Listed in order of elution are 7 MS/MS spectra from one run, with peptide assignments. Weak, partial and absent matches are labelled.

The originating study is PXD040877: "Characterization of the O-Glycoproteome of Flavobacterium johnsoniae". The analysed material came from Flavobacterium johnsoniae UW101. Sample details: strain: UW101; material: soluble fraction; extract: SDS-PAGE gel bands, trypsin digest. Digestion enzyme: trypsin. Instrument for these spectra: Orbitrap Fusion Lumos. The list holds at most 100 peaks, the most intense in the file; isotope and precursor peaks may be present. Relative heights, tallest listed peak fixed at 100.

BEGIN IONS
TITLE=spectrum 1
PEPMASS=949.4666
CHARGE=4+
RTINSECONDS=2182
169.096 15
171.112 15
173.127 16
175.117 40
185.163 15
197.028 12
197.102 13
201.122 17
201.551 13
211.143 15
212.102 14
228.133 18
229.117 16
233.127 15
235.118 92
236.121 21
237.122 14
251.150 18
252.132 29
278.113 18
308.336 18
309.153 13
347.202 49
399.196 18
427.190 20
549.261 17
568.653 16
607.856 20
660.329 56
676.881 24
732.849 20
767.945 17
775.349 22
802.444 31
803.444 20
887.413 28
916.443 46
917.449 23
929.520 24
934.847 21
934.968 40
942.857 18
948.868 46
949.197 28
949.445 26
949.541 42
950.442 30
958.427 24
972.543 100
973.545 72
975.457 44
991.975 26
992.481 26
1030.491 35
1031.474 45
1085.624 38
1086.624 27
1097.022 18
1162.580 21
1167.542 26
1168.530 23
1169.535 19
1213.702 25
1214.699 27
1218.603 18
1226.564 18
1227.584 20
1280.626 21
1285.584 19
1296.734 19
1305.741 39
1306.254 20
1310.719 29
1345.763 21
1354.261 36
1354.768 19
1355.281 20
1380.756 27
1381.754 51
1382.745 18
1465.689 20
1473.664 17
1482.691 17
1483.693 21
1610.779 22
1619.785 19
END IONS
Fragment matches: y1 +R 175.117 | y3 +TA 347.202 | y6 +PTD 660.329 | y9 +GAQ 916.443 | y10 +N 1030.491 | y11 +H 1167.542 | y12 +L 1280.626 | y13 +W(ox) 1482.691 | y14 +K 1610.779 | y18++ 991.975 | b2 +IG 171.112 | b5 +TYN 549.261 | b9 975.457 | y13-NH3 1465.689 | y13-H2O++ 732.849 | y20-NH3++ 1097.022 | b9-NH3 958.427 | b12-H2O 1226.564 | internal NPNT 427.190 | y9 iso1 917.449 | y18++ iso1 992.481 | y13 iso1 1483.693
What it could be:
* IGTYNPNTNPATVELNLDSAVKW(ox)LHNGAQPTDTAR, low

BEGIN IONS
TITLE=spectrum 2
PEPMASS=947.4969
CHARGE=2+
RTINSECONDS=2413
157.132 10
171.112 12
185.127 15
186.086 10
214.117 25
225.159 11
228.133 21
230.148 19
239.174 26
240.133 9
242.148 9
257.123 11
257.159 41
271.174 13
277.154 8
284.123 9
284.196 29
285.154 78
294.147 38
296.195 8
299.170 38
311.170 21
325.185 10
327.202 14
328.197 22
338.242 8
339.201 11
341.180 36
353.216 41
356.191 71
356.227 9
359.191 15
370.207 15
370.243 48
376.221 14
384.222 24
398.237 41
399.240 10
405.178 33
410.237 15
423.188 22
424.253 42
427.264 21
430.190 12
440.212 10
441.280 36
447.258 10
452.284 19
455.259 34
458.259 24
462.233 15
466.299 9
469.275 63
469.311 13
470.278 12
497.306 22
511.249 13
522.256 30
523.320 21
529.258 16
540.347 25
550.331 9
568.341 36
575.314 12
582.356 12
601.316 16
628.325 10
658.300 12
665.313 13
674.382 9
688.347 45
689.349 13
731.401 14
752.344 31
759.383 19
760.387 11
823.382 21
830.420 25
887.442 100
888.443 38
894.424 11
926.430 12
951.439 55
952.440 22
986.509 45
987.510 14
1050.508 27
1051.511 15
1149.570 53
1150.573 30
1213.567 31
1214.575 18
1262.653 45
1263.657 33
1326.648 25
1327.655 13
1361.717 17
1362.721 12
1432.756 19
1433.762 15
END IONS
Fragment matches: y2 +M(ox)K 294.147 | y3 +E 423.188 | y4 +V 522.256 | y5 +E(me) 665.313 | y6 +S 752.344 | y7 +A 823.382 | y8 +A 894.424 | y9 +G 951.439 | y10 +V 1050.508 | y11 +Y 1213.567 | y12 +L 1326.648 | b2 +LA 185.127 | b3 +G 242.148 | b4 +G 299.170 | b5 +V 398.237 | b6 +A 469.275 | b7 +V 568.341 | y2-CH4SO 230.148 | y3-CH4SO 359.191 | y3-H2O 405.178 | y4-CH4SO 458.259 | y5-CH4SO 601.316 | y6-CH4SO 688.347 | y7-CH4SO 759.383 | y8-CH4SO 830.420 | y9-CH4SO 887.442 | y10-CH4SO 986.509 | y11-CH4SO 1149.570 | y12-CH4SO 1262.653 | y13-CH4SO 1361.717 | y14-CH4SO 1432.756 | b7-H2O 550.331 | a2 157.132 | a4 271.174 | a5 370.243 | a6 441.280 | a7 540.347 | internal AGG 186.086 | internal GGV 214.117 | internal GVA 228.133 | internal AVL 284.196 | internal AGGV 285.154 | internal GVAV 327.202 | internal VLY 376.221 | internal AVLY 447.258 | b5 iso1 399.240 | b6 iso1 470.278 | y6-CH4SO iso1 689.349 | y7-CH4SO iso1 760.387 | y9-CH4SO iso1 888.443 | y9 iso1 952.440 | y10-CH4SO iso1 987.510 | y10 iso1 1051.511 | y11-CH4SO iso1 1150.573 | y11 iso1 1214.575 | y12-CH4SO iso1 1263.657 | y12 iso1 1327.655 | y13-CH4SO iso1 1362.721 | y14-CH4SO iso1 1433.762
What it could be:
* LAGGVAVLYVGAASE(me)VEM(ox)K, high
Monoisotopic mass: 1892.9918 Da | Share of listed intensity explained: 68% | Protein's organism: Flavobacterium johnsoniae

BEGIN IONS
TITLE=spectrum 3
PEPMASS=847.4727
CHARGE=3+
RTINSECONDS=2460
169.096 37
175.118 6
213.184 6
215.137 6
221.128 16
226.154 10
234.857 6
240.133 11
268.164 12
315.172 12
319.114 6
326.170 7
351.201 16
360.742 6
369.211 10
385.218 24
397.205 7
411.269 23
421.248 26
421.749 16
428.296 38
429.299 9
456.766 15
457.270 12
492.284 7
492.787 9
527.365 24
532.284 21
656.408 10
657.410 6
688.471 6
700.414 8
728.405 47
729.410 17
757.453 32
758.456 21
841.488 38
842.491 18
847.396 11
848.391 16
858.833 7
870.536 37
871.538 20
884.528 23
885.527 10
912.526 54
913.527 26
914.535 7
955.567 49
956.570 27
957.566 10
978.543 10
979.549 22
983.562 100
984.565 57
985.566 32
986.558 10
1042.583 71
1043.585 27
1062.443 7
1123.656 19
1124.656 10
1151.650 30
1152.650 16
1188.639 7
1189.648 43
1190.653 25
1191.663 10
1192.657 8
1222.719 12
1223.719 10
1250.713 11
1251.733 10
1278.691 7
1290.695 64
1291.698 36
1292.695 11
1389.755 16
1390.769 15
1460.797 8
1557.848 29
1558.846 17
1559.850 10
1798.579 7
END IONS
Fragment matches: y1 +R 175.118 | y3 +PK(me2) 428.296 | y4 +V 527.365 | y5 +E 656.408 | y6 +T 757.453 | y7 +I 870.536 | y9 +GD 1042.583 | y10 +F 1189.648 | y11 +T 1290.695 | y12 +V 1389.755 | y13 +A 1460.797 | y14 +P 1557.848 | b3 +RLD 385.218 | b4 +F 532.284 | b5++ +P 315.172 | b6 +V 728.405 | b7 +L 841.488 | b7++ 421.248 | b8 +A 912.526 | b8++ 456.766 | b9 +A 983.562 | b9++ 492.284 | b11 +PA 1151.650 | b12 +V 1250.713 | y3-NH3 411.269 | a6 700.414 | a8 884.528 | a9 955.567 | a11 1123.656 | a12 1222.719 | internal AP 169.096 | internal IT 215.137 | internal AAP 240.133 | internal PAV 268.164 | internal EVP 326.170 | internal PAVT 369.211 | b7++ iso1 421.749 | y3 iso1 429.299 | b8++ iso1 457.270 | y5 iso1 657.410 | b6 iso1 729.410 | y6 iso1 758.456 | b7 iso1 842.491 | y7 iso1 871.538 | a8 iso1 885.527 | b8 iso1 913.527 | b8 iso2 914.535 | a9 iso1 956.570 | a9 iso2 957.566 | b9 iso1 984.565 | b9 iso2 985.566 | y9 iso1 1043.585 | a11 iso1 1124.656 | b11 iso1 1152.650 | y10 iso1 1190.653 | y10 iso2 1191.663 | y10 iso3 1192.657 | a12 iso1 1223.719 | y11 iso1 1291.698 | y11 iso2 1292.695 | y12 iso1 1390.769 | y14 iso1 1558.846 | y14 iso2 1559.850
What it could be:
* RLDFPVLAAPAVTFGDITEVPK(me2)R, high
Monoisotopic mass: 2539.4162 Da | Share of listed intensity explained: 88% | Protein's organism: Flavobacterium johnsoniae

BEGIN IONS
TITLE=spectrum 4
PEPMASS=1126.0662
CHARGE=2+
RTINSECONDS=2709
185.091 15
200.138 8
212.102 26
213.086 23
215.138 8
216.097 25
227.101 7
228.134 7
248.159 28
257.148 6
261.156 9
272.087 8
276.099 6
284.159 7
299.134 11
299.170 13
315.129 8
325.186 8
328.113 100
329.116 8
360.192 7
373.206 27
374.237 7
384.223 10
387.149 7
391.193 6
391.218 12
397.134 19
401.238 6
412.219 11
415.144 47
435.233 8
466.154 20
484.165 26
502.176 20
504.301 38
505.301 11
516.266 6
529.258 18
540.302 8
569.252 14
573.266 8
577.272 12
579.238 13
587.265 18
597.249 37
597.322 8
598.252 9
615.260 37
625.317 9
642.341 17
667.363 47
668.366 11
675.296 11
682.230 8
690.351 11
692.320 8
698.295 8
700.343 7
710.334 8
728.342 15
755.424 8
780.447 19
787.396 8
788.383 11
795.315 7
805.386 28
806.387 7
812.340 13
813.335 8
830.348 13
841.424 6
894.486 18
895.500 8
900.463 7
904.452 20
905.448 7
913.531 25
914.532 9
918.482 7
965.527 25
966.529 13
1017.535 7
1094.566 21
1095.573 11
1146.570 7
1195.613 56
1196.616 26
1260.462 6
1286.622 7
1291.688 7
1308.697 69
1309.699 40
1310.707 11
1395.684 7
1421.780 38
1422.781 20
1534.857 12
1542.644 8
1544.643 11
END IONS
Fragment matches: y2 +TK 248.159 | y3 +E(me) 391.218 | y4 +L 504.301 | y5 +Y 667.363 | y6 +L 780.447 | y7 +N 894.486 | y8 +A 965.527 | y9 +E 1094.566 | y10 +T 1195.613 | y11 +L 1308.697 | y12 +I 1421.780 | y13 +L 1534.857 | b2 +TN 216.097 | b8 830.348 | y3-H2O 373.206 | b8-H2O 812.340 | internal ANL 299.170 | internal EAN 315.129 | internal PDD 328.113 | internal NLY 391.193 | internal SSLI 401.238 | internal PDDS 415.144 | internal PDDSS 502.176 | internal PDDSSL 615.260 | internal PDD iso1 329.116 | y4 iso1 505.301 | y5 iso1 668.366 | y8 iso1 966.529 | y9 iso1 1095.573 | y10 iso1 1196.616 | y11 iso1 1309.699 | y11 iso2 1310.707 | y12 iso1 1422.781
What it could be:
* TNPDDSSLILTEANLYLE(me)TK, high
Monoisotopic mass: 2250.1267 Da | Share of listed intensity explained: 53% | Protein's organism: Flavobacterium johnsoniae

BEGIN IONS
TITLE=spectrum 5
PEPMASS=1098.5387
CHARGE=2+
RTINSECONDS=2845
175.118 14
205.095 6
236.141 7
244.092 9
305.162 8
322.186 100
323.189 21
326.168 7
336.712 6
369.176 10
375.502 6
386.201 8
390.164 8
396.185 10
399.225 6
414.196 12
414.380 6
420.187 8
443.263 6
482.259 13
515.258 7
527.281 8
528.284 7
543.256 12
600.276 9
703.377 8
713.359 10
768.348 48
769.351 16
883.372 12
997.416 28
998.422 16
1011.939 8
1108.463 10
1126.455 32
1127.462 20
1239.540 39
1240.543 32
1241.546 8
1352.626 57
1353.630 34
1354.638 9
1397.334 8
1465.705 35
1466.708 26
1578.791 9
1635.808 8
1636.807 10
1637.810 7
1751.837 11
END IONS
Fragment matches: y1 +R 175.118 | y2 +F 322.186 | y6 768.348 | y7 +D 883.372 | y8 +N 997.416 | y9 +E 1126.455 | y10 +L 1239.540 | y11 +L 1352.626 | y12 +I 1465.705 | y13 +L 1578.791 | y14 +G 1635.808 | b2 +FG 205.095 | y2-NH3 305.162 | y3-NH3 420.187 | b6-H2O 543.256 | b7-H2O 600.276 | b8-H2O 713.359 | internal EN 244.092 | y2 iso1 323.189 | y6 iso1 769.351 | y8 iso1 998.422 | y9 iso1 1127.462 | y10 iso1 1240.543 | y10 iso2 1241.546 | y11 iso1 1353.630 | y11 iso2 1354.638 | y12 iso1 1466.708 | y14 iso1 1636.807 | y14 iso2 1637.810
What it could be:
* FGIGADGLILLENDSE(me)TDFR, moderate

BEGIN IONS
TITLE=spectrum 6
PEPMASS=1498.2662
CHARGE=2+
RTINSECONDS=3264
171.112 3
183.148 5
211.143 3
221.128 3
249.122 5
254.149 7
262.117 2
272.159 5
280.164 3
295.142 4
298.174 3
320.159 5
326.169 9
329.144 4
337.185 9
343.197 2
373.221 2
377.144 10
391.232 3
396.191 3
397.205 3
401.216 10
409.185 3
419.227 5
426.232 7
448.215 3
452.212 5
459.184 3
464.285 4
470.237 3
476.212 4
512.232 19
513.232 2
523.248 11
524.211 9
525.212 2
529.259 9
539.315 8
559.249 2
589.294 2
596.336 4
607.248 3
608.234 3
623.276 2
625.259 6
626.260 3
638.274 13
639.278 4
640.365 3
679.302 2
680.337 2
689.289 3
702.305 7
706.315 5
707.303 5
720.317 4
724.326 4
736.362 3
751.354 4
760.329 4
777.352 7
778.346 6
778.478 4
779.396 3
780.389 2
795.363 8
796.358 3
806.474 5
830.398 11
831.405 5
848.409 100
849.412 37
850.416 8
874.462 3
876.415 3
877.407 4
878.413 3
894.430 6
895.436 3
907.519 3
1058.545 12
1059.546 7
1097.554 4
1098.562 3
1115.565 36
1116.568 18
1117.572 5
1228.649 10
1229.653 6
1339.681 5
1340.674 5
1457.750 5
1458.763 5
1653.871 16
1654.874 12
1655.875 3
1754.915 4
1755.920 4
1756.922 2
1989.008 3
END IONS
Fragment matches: y2 +W(kyn)K 337.185 | y3 +D 452.212 | y4 +A 523.248 | y5 +D 638.274 | y6 +L 751.354 | y7 +P 848.409 | y9 +PI 1058.545 | y10 +G 1115.565 | y11 +L 1228.649 | y13 +TQ 1457.750 | y15 +PV 1653.871 | y16 +T 1754.915 | y18 +SF 1989.008 | b2 +AV 171.112 | b3 +T 272.159 | b4 +F 419.227 | b6 +FN 680.337 | b7 +D 795.363 | b8 +V 894.430 | y2-NH3 320.159 | y7-H2O 830.398 | y10-H2O 1097.554 | y12-NH3 1339.681 | b3-H2O 254.149 | b4-H2O 401.216 | b7-H2O 777.352 | b8-H2O 876.415 | b8-NH3 877.407 | a4 391.232 | internal PI-CO 183.148 | internal PI 211.143 | internal TF-CO 221.128 | internal TF 249.122 | internal FN 262.117 | internal TPV-H2O 280.164 | internal FF 295.142 | internal TPV 298.174 | internal PLD 326.169 | internal NDV 329.144 | internal TQL 343.197 | internal FND 377.144 | internal TFF 396.191 | internal PLDA 397.205 | internal FFN 409.185 | internal PVTQ 426.232 | internal FNDV 476.212 | internal PLDAD 512.232 | internal FFND 524.211 | internal PVTQL 539.315 | internal PVTQLG 596.336 | internal PLDADW(kyn) 702.305 | internal PLDAD iso1 513.232 | internal FFND iso1 525.212 | y5 iso1 639.278 | y7-H2O iso1 831.405 | y7 iso1 849.412 | y7 iso2 850.416 | b8-NH3 iso1 878.413 | b8 iso1 895.436 | y9 iso1 1059.546 | y10-H2O iso1 1098.562 | y10 iso1 1116.568 | y10 iso2 1117.572 | y11 iso1 1229.653 | y12-NH3 iso1 1340.674 | y13 iso1 1458.763 | y15 iso1 1654.874 | y15 iso2 1655.875 | y16 iso1 1755.920 | y16 iso2 1756.922
What it could be:
* AVTFFNDVLSFTPVTQLGPIPLDADW(kyn)K, high
Monoisotopic mass: 2994.5379 Da | Share of listed intensity explained: 84% | Protein's organism: Flavobacterium johnsoniae

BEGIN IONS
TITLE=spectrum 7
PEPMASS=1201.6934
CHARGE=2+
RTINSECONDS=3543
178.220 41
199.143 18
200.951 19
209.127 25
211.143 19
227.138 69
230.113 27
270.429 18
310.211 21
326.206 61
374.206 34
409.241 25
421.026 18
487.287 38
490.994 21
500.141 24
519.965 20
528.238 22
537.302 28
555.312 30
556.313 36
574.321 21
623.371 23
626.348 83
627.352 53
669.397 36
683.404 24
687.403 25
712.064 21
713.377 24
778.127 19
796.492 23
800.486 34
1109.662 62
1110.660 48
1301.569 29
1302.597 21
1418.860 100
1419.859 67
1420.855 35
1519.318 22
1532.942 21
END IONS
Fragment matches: y5 623.371 | y9 1109.662 | y12 +PVI 1418.860 | b2 +(ac)-AL 227.138 | b3 +V 326.206 | b5 +TQ 555.312 | b6 +A 626.348 | b7 +S 713.377 | b2-H2O 209.127 | b4-H2O 409.241 | b5-H2O 537.302 | a2 199.143 | internal IP 211.143 | internal TQ 230.113 | internal IPV 310.211 | internal PLY 374.206 | internal IPLY 487.287 | internal PLYIS 574.321 | internal PLYISL 687.403 | b6 iso1 627.352 | y9 iso1 1110.660 | y12 iso1 1419.859 | y12 iso2 1420.855
What it could be:
* (ac)-ALVTQASSAIPVIPLYISLLYK, low